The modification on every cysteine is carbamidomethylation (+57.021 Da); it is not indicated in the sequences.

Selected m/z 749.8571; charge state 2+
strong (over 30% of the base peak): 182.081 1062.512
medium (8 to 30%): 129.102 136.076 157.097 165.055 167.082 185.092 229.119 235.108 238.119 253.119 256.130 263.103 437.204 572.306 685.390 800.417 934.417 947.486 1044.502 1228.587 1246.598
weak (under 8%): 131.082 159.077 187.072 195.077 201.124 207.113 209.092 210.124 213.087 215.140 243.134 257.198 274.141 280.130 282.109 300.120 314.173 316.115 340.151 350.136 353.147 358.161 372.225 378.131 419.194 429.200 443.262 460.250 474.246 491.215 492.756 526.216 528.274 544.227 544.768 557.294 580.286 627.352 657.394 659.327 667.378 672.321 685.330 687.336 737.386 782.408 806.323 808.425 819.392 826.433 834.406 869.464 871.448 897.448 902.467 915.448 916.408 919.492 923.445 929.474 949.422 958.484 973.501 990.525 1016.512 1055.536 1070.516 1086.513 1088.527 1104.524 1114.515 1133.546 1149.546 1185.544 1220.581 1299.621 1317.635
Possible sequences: {"KKGEELDFDPSAY": 0.99}
Molecular formula: C67H99N15O24 | Calculated mass: 1497.6987 Da | Bonds covered: 10 of 12 | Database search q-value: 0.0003 | Protein: Glutamate-rich WD repeat-containing protein 1 (grwd-1, Q9N393) | Location: 52-64 | Species: Caenorhabditis elegans
Peak identities:
1062.512,b9
182.081,y1
800.417,b7
437.204,y4
185.092,int. PS
253.119,y2
238.119,int. PSA-H2O
167.082,int. PS-H2O
1044.502,b9-H2O
947.486,b8
256.130,int. PSA
685.390,b6
1246.598,b11
136.076,imm Y
1228.587,b11-H2O
235.108,y2-H2O
263.103,int. DF
229.119,int. LD
157.097,int. PS-CO
572.306,b5
282.109,int. DPS-H2O
340.151,y3
1317.635,b12
257.198,b2
316.115,int. GEE
378.131,int. DFD
187.072,int. GE
201.124,int. LD-CO
159.077,int. SA
243.134,int. EL
213.087,int. DP
443.262,b4
419.194,y4-H2O
919.492,a8
300.120,int. DPS
491.215,int. LDFD
657.394,a6
782.408,b7-H2O
215.140,int. EL-CO
659.327,b12 2+
429.200,int. GEEL
580.286,b10 2+
929.474,b8-H2O
667.378,b6-H2O
358.161,int. ELD
131.082,int. SA-CO
474.246,b8 2+
1299.621,b12-H2O

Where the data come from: Sample source (organism): Caenorhabditis elegans. Sample details: strain: syp-4::ha(ie29); gfp::cosa-1(meIs8); genotype: HA-tagged SYP-4, GFP-tagged COSA-1; material: meiotic nuclei from germline; time: young adult (48 hours after L1); medium: peptone-enriched nematode growth medium with E. coli OP50; treatment: bait: anti-HA antibody (SYP-4::HA); extract: anti-HA immunoprecipitation, in-gel digestion. Digested with chymotrypsin.